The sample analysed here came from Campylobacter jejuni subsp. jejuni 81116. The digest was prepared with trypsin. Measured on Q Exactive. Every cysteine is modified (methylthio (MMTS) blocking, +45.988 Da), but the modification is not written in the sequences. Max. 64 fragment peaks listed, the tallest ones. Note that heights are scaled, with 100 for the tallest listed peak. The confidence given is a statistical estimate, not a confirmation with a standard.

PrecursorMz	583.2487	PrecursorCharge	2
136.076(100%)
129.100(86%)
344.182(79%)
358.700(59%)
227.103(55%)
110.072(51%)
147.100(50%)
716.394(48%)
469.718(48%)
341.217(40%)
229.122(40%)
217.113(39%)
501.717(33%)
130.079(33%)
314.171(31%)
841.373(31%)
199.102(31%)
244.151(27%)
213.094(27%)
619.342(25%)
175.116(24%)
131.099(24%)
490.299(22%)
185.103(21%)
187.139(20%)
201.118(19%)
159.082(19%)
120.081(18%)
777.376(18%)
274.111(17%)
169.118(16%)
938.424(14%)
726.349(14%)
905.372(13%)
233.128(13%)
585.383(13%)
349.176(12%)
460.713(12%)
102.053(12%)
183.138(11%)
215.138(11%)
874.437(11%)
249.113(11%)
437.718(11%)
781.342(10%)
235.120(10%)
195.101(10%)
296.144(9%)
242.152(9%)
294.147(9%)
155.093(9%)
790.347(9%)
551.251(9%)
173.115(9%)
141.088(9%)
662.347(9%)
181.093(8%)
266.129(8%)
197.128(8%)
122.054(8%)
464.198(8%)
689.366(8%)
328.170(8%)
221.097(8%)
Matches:
1. YPDM[Oxidation]TFTM[Oxidation]K (0.90)
Error: -0.2 ppm
Intensity explained: 21%
Bonds covered: 4 of 8
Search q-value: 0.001
Neutral mass: 1164.483 Da
What each peak is: 120.081 [imm F] | 136.076 [imm Y] | 233.128 [a2+] | 294.147 [y2+] | 469.718 [y8-CH4SO++] | 501.717 [y8++] | 551.251 [prec-CH4SO++] | 726.349 [y6-CH4SO+] | 790.347 [y6+] | 841.373 [y7-CH4SO+] | 905.372 [y7+] | 938.424 [y8-CH4SO+]